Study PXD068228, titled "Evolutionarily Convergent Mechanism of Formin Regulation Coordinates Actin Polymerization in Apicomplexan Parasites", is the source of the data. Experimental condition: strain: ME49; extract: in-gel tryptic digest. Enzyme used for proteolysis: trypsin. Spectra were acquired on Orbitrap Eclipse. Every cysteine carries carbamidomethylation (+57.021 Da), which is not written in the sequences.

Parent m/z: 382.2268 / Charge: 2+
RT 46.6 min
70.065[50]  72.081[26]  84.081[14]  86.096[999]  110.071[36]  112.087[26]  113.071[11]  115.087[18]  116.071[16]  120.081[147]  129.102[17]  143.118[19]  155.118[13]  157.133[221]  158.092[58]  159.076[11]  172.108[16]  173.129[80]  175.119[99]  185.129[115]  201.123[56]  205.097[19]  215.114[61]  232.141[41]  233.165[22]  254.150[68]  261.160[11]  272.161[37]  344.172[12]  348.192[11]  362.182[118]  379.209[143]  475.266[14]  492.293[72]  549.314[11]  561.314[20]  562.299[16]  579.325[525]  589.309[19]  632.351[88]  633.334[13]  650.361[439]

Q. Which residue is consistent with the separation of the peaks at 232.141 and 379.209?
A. The gap comes to 147.068. The residue that fits is phenylalanine (F), residue mass 147.068.

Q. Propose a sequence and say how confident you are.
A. IASLFGR
Probability: 99%
Alternative assignments: none

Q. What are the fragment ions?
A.
immonium L/I 86.096
y5 579.325
y6 650.361
a2 157.133
immonium F 120.081
y3 379.209
y3-NH3 362.182
b2 185.129
y1 175.119
y6-H2O 632.351
int. SL-CO 173.129
y4 492.293
b3-H2O 254.150
y2-NH3 215.114
y1-NH3 158.092
int. SL 201.123
y2 232.141
b3 272.161
immonium R-NH3 112.087
int. LF-CO 233.165
y5-H2O 561.314
int. FG 205.097
y5-NH3 562.299
y4-NH3 475.266
y6-NH3 633.334
int. AS 159.076
int. LF 261.160
int. SLF 348.192

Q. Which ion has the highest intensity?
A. Assignment for m/z 86.096: immonium L/I, i.e. the immonium ion of leucine or isoleucine.

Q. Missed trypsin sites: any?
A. Missed cleavages: none.

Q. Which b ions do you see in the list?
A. b2 and b3.

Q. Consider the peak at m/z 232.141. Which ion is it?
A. The peak at m/z 232.141 comes from y2, that is, the last 2 residues (GR), charge 1+.